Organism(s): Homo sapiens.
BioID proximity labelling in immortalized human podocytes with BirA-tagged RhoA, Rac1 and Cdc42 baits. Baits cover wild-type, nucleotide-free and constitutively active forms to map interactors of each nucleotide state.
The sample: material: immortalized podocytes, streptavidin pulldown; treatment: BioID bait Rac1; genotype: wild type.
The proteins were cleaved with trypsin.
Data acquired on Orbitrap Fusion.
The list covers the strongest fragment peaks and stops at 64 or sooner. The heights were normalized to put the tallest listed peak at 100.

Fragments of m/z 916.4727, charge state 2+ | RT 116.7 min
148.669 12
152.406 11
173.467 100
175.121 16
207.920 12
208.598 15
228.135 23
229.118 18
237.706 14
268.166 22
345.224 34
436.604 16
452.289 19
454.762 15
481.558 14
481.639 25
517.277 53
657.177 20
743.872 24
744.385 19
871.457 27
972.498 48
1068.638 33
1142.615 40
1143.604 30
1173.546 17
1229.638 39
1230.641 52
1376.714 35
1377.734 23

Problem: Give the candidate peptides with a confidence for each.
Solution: LDVQFSGLTK[+226.0776]GDAVR [90%]

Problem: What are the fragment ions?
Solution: {"175.12": "y1", "228.14": "internal VQ", "229.12": "b2", "345.22": "y3", "517.28": "y5", "743.87": "y12-H2O 2+", "744.39": "y12-NH3 2+", "871.46": "y6", "972.50": "y7", "1142.62": "y9", "1229.64": "y10", "1230.64": "y10 isotope", "1376.71": "y11"}

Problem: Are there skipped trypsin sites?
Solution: No, none.